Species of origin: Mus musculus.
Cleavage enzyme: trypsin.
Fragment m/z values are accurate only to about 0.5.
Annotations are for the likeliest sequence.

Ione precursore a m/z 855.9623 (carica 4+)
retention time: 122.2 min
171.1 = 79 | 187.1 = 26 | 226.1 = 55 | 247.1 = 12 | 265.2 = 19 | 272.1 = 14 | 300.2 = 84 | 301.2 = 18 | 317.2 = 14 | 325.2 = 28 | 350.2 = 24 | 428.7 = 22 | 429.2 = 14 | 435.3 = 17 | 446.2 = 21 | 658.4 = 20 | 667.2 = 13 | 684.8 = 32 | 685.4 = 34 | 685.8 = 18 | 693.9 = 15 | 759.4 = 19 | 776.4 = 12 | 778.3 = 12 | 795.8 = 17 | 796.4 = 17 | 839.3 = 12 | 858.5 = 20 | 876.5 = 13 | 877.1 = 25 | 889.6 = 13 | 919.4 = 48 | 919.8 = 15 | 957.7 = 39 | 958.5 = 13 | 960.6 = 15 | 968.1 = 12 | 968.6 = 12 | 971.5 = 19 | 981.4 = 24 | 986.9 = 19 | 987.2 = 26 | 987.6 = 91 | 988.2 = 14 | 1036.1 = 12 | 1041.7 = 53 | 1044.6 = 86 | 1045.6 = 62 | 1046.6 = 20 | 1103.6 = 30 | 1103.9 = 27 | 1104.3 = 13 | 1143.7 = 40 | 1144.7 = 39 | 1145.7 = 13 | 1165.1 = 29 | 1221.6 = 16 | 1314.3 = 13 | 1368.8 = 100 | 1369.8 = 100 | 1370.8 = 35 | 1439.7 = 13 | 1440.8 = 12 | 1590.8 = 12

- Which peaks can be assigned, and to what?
  317.2: y_3+ +AAR, 446.2: y_4+ +E, 658.4: y_6+ +LV, 759.4: y_7+ +T, 428.7: y_8++ +P, 957.7: y_9+ +T, 1044.6: y_10+ +S, 1143.7: y_11+ +V, 1368.8: y_13+ +PQ, 684.8: y_13++, 1439.7: y_14+ +A, 1165.1: y_21++, 1221.6: y_22++ +I, 876.5: y_24+++ +NA, 968.1: y_26+++ +FQ, 1041.7: y_28+++ +YG, 1103.6: y_30+++ +GE, 171.1: b_2+ +LG, 300.2: b_3+ +E, 667.2: b_6+ +YGF, 429.2: y_4-NH3+, 778.3: b_7-NH3+, 272.1: a_3+, 435.3: a_4+, 958.5: y_9+ M+1, 1045.6: y_10+ M+1, 1440.8: y_14+ M+1

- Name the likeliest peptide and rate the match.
  LGEYGFQNAILVRYTQKAPQVSTPTLVEAAR (prob. 0.99)

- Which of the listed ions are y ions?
  y3, y4, y6, y7, y8, y9, y10, y11, y13, y14, y21, y22, y24, y26, y28 and y30.

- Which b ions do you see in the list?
  b2, b3 and b6.